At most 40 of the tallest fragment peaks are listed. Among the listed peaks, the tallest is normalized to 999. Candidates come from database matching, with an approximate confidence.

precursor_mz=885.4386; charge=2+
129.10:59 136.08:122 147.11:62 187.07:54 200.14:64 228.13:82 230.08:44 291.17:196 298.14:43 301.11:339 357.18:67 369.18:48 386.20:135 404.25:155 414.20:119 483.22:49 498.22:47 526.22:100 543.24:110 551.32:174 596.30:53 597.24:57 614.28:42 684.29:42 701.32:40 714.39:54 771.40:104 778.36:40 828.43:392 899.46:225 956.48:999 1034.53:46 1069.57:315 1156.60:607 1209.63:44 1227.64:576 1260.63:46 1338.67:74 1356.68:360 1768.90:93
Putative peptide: ADNLEASLGAGGYFLGSK - 99%
PTMs: none
Elemental formula: C78H120N20O27
Precursor error: -0.3 ppm
Backbone bonds with an ion: 15 of 17
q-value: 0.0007
Organism: Flavobacterium johnsoniae
Ion assignments:
y1: 147.11
y3: 291.17
y4: 404.25
y5: 551.32
y6: 714.39
y7: 771.40
y8: 828.43
y9: 899.46
y10: 956.48
y11: 1069.57
y12: 1156.60
y13: 1227.64
y14: 1356.68
b2: 187.07
b3: 301.11
b4: 414.20
b5: 543.24
b6: 614.28
b7: 701.32
y1-H2O: 129.10
y13-H2O: 1209.63
y14-H2O: 1338.67
b5-NH3: 526.22
b6-NH3: 597.24
b7-NH3: 684.29
a4: 386.20
internal-NL-CO: 200.14
internal-NL: 228.13
internal-DN: 230.08
internal-NLE: 357.18
imm(Y): 136.08

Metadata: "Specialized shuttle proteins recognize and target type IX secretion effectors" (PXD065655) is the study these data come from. Sample from Flavobacterium johnsoniae. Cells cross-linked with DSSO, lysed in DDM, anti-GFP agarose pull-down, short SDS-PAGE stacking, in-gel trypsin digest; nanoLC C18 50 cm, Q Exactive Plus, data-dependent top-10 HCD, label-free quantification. Conditions of this sample: strain: CJ1827 (streptomycin-resistant derivative of ATCC 17061); material: cell lysate; medium: Casitone Yeast Extract (CYE); extract: anti-GFP co-immunoprecipitation after DSSO cross-linking. Peptides were generated by digestion with trypsin. Note that the instrument was Q Exactive Plus. Fragment m/z values are singly charged equivalents where a charge could be assigned, and as recorded otherwise.